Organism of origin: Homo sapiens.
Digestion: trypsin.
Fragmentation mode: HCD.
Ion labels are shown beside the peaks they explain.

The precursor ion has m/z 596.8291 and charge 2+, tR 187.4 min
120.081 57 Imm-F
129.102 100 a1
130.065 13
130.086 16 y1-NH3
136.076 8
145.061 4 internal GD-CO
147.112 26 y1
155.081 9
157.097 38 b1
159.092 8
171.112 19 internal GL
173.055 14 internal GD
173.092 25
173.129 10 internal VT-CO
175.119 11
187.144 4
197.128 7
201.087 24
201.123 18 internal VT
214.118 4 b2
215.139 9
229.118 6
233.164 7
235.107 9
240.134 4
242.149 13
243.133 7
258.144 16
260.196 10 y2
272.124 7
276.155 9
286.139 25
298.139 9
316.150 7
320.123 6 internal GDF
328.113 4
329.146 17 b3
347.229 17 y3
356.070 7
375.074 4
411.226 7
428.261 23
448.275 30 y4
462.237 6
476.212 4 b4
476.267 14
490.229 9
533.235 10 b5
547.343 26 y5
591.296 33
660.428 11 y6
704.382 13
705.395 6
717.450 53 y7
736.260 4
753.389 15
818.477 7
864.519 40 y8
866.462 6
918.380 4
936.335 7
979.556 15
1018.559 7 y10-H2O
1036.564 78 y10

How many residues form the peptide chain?
Peptide length = 11 residues.

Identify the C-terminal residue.
Lysine, K.

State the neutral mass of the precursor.
The m/z less the proton mass (1.00728), all multiplied by 2, is 1191.644 Da.

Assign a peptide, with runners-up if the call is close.
- (carb)-IGDFGLVTSLK, confident

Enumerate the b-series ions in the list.
b1, b2, b3, b4 and b5.